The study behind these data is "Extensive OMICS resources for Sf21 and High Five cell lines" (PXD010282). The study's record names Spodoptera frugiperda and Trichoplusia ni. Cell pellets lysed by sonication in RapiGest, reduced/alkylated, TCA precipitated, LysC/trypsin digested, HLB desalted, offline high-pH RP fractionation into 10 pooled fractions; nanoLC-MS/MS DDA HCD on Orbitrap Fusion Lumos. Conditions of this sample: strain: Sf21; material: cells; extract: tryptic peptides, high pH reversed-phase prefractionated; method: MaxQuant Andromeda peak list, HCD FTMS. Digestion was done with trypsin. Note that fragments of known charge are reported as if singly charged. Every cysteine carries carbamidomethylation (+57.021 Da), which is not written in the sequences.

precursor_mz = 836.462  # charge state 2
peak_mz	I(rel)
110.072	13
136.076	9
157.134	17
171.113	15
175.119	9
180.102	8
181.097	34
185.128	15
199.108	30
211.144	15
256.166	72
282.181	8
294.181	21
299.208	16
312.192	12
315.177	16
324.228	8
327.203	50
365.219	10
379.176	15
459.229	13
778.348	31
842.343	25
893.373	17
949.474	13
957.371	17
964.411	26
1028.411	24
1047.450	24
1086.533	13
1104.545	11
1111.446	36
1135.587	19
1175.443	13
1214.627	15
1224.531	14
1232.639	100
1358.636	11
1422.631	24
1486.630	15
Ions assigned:
ion	m/z
y10	1135.587
y11	1232.639
b3	256.166
b4	327.203
y11-H2O	1214.627
a4	299.208
internal-ALP	282.181
H immonium	110.072
Best hit: AALALPPNNNLGLEHK (probable, 90%)
Elemental formula: C74H122N22O22 | Share of listed intensity explained: 34% | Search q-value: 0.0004 | Precursor neutral mass: 1670.909 Da